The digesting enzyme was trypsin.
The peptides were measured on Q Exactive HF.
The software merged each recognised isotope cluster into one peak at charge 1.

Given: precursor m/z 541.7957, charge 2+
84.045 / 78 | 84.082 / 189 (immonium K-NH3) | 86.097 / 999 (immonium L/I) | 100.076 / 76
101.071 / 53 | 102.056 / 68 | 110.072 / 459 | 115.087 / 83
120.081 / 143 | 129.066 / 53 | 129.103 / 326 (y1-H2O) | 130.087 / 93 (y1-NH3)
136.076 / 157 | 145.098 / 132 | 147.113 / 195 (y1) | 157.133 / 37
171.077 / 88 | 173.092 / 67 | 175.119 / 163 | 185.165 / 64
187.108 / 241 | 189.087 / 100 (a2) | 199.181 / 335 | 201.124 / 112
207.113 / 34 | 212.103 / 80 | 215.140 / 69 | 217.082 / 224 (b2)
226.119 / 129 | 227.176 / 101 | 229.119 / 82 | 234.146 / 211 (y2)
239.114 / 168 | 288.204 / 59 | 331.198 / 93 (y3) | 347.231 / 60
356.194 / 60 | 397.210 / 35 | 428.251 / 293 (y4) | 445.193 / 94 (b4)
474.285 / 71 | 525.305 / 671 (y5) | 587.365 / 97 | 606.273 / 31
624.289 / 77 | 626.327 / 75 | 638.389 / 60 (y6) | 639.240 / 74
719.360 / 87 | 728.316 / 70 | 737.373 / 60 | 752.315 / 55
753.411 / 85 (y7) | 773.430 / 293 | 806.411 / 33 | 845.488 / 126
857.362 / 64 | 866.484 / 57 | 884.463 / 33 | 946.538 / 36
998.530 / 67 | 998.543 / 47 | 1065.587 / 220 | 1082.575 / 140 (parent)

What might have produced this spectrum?
#1 TDIDLPPPSK (fairly confident)

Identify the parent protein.
Tricalbin (SMACR_02980, A0A8S8ZX74), residues 88 to 97.

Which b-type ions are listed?
b2 and b4.